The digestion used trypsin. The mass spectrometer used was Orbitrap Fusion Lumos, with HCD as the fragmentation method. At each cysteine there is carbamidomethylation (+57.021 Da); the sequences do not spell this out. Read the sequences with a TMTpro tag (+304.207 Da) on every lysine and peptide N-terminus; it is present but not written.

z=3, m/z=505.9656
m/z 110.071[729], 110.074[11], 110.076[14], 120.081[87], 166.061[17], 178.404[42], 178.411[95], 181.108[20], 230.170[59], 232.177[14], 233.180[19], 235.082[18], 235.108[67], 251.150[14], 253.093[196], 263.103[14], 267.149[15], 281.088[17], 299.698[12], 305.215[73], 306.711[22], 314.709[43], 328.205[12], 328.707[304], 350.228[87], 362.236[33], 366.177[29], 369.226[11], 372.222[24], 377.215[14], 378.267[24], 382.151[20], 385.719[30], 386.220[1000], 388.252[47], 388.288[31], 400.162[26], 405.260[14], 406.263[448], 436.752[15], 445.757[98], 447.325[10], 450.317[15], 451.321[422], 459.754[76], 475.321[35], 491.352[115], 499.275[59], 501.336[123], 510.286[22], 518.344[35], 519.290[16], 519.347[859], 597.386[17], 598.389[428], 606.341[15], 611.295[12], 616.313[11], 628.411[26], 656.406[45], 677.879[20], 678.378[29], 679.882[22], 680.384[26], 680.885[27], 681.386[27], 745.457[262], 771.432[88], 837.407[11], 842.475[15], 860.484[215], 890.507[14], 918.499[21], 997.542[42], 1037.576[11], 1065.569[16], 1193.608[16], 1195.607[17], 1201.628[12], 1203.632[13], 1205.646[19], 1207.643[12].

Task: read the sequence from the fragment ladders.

At charge 3+, a precursor m/z of 505.9656 gives a neutral mass of 1514.875 Da.

y series, reading in from the C-terminus, initial value water plus a proton (19.018):
y1 451.321: +432.303 = K(+304.21)
y2 598.389: +147.068 = F
y3 745.457: +147.068 = F
y4 860.484: +115.027 = D
y5 997.542: +137.058 = H
From the end of the y ladder to the whole peptide (MH+): 518.34 = possibly L/I + T, after taking off the terminal +304.21 (order not shown)

b-ion ladder, read starting at the N-terminus, from a single proton (1.007):
b1 406.263: +405.256 = T with the terminal +304.21
b2 519.347: +113.084 = L/I
b3 656.406: +137.059 = H
b4 771.432: +115.026 = D
b5 918.499: +147.067 = F
b6 1065.569: +147.070 = F
Delta mass, final b ion to full peptide (MH+ minus water): 432.30 = K(+304.21)

The matched peptide is TIHDFFK, calculated mass 1514.874 Da. The mass differences alone cannot distinguish L from I.

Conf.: very high
Peaks accounted for:
mz,ion
451.321,y1
598.389,y2
299.698,y2^2
745.457,y3
860.484,y4
997.542,y5
499.275,y5^2
406.263,b1
519.347,b2
656.406,b3
328.707,b3^2
771.432,b4
386.220,b4^2
918.499,b5
459.754,b5^2
1065.569,b6
842.475,y4-H2O
501.336,b2-H2O
377.215,b4-H2O^2
378.267,a1
491.352,a2
628.411,a3
890.507,a5
1037.576,a6
235.108,int(DF-CO)
251.150,int(IH)
253.093,int(HD)
263.103,int(DF)
366.177,int(IHD)
400.162,int(HDF)
110.071,Imm-H
120.081,Imm-F
305.215,cleaved tag